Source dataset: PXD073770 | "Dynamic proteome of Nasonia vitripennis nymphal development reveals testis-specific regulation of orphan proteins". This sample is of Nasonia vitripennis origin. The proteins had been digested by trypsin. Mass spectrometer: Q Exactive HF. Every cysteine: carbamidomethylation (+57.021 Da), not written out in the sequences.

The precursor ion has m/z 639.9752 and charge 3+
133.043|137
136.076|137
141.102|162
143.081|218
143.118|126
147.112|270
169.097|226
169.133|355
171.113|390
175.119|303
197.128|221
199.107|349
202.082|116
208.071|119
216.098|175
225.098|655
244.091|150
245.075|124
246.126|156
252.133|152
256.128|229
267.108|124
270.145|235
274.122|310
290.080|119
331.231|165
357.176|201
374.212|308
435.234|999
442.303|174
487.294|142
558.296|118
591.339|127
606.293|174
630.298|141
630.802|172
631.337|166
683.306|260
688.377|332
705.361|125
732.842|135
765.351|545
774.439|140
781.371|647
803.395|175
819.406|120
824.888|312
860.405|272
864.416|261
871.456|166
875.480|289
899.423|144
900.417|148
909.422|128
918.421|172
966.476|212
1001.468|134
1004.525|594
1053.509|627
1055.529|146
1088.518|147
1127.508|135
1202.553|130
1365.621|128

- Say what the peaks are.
  175.12 -> y1 | 435.23 -> y3 | 765.35 -> y6 | 864.42 -> y7 | 1088.52 -> y9 | 1202.55 -> y10 | 1365.62 -> y11 | 683.31 -> y11(2+) | 732.84 -> y12(2+) | 781.37 -> y13(2+) | 824.89 -> y14(2+) | 860.41 -> y15(2+) | 606.29 -> y16(3+) | 199.11 -> b2 | 270.15 -> b3 | 357.18 -> b4 | 252.13 -> b3-H2O | 899.42 -> b9-H2O | 171.11 -> a2 | 141.10 -> internal-PA-CO | 169.10 -> internal-PA | 169.13 -> internal-PV-CO | 197.13 -> internal-PV | 202.08 -> internal-NS | 216.10 -> internal-SQ | 225.10 -> internal-SH | 244.09 -> internal-QD | 256.13 -> internal-PAS | 136.08 -> imm. Y

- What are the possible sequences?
  TPASPVYNSHVSQDPYR (confidence 99%)